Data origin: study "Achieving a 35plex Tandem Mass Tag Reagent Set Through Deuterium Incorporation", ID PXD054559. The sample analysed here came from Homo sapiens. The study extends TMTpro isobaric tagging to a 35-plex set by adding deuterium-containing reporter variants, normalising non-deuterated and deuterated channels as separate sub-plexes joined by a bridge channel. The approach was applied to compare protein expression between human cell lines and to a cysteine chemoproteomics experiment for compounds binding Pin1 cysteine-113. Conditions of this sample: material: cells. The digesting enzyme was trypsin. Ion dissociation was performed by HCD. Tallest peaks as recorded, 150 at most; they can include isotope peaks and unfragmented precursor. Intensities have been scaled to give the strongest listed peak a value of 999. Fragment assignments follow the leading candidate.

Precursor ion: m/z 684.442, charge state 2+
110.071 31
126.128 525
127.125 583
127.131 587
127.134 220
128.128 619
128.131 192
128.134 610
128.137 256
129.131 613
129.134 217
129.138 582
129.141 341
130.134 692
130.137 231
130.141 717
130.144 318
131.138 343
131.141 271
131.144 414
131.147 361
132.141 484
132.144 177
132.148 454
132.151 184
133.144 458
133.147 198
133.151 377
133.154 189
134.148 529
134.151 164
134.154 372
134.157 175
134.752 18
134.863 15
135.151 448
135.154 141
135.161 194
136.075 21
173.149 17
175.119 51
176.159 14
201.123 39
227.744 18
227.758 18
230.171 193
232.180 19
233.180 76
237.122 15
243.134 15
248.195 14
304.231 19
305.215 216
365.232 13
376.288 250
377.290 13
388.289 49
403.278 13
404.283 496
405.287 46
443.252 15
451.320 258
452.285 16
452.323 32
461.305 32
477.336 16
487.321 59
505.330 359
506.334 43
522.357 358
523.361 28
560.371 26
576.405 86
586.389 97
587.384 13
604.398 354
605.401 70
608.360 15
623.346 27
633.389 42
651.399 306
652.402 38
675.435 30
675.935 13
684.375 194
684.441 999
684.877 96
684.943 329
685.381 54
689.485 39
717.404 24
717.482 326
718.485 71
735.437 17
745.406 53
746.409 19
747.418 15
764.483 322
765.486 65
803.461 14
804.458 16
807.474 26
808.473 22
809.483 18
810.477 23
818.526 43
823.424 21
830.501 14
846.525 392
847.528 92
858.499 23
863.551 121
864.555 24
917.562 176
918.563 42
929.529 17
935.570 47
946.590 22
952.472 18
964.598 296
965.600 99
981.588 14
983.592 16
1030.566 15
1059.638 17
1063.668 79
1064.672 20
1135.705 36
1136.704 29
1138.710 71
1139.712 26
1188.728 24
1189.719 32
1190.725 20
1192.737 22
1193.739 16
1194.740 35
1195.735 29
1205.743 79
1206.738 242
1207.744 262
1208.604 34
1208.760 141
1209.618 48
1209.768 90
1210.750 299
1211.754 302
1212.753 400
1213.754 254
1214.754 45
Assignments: reporter 126.128, reporter 127.125, reporter 127.131, reporter 127.134, reporter 128.128, reporter 128.131, reporter 128.134, reporter 128.137, reporter 129.131, reporter 129.134, reporter 129.138, reporter 129.141, reporter 130.134, reporter 130.137, reporter 130.141, reporter 130.144, reporter 131.138, reporter 131.141, reporter 131.144, reporter 131.147, reporter 132.141, reporter 132.144, reporter 132.148, reporter 132.151, reporter 133.144, reporter 133.147, reporter 133.151, reporter 133.154, reporter 134.148, reporter 134.151, reporter 134.154, reporter 134.157, reporter 135.151, reporter 135.154, reporter 135.161, internal-TV 201.123, internal-LE 243.134, tag ion 305.215, a1 376.288, a1 13C 377.290, b1 404.283, b1 13C 405.287, internal-TVLE 443.252, y1 451.320, y1 13C 452.323, a2 477.336, b2-H2O 487.321, b2 505.330, b2 13C 506.334, y2 522.357, y2 13C 523.361, a3 576.405, b3-H2O 586.389, b3 604.398, b3 13C 605.401, y3-H2O 633.389, y3 651.399, y3 13C 652.402, precursor-H2O²⁺ 675.435, precursor-H2O²⁺ 13C 675.935, precursor²⁺ 684.441, precursor²⁺ 13C 684.943, a4 689.485, b4 717.482, b4 13C 718.485, y4 764.483, y4 13C 765.486, a5 818.526, b5 846.525, b5 13C 847.528, y5 863.551, y5 13C 864.555, b6 917.562, b6 13C 918.563, y6-H2O 946.590, y6 964.598, y6 13C 965.600
Possible identities:
1. [+304.2071]-VTVLEAK[+304.2071] [99%]
Molecular formula: C50[13C]14H112N10[15N]4O17
Calculated monoisotopic mass: 1366.8681 Da
Intensity explained: 83%
Protein match: Lysine-specific histone demethylase 2 (KDM1B, Q8NB78)
Position in protein: 408-414
Protein's organism: Homo sapiens